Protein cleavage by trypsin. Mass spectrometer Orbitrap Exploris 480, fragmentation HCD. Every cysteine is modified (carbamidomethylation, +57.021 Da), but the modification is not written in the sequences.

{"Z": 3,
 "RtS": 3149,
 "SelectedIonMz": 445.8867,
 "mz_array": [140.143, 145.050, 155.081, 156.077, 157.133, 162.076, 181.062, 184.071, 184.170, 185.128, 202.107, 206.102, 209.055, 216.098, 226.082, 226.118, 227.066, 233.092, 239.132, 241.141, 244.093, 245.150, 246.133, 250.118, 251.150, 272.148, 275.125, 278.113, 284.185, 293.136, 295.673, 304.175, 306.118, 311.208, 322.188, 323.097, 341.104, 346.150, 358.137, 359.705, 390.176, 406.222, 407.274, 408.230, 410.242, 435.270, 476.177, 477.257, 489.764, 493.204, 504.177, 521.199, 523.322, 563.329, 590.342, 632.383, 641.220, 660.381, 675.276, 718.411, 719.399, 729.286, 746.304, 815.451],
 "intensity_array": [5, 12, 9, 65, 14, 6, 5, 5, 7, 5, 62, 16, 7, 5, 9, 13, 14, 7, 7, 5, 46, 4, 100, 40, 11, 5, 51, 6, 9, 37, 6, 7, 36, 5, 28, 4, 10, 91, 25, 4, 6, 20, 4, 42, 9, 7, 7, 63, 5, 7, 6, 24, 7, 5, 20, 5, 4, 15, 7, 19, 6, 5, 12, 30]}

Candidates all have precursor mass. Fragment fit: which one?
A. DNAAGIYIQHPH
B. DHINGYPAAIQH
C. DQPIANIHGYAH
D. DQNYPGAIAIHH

DQNYPGAIAIHH, listed as D.

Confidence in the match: confident, 99%
Fragment annotation: 156.077: y(1) +H, 293.136: y(2) +H, 406.222: y(3) +I, 477.257: y(4) +A, 239.132: y(4)^2+, 590.342: y(5) +I, 295.673: y(5)^2+, 718.411: y(7) +GA, 359.705: y(7)^2+, 815.451: y(8) +P, 408.230: y(8)^2+, 489.764: y(9)^2+ +Y, 244.093: b(2) +DQ, 358.137: b(3) +N, 521.199: b(4) +Y, 675.276: b(6) +PG, 746.304: b(7) +A, 275.125: y(2)-H2O, 226.082: b(2)-H2O, 227.066: b(2)-NH3, 341.104: b(3)-NH3, 504.177: b(4)-NH3, 729.286: b(7)-NH3, 216.098: a(2), 493.204: a(4), 155.081: internal PG, 157.133: internal AI-CO, 185.128: internal AI, 226.118: internal PGA, 250.118: internal NY-CO, 251.150: internal IH, 278.113: internal NY, 322.188: internal AIH, 410.242: internal PGAIA, 435.270: internal IAIH, 523.322: internal PGAIAI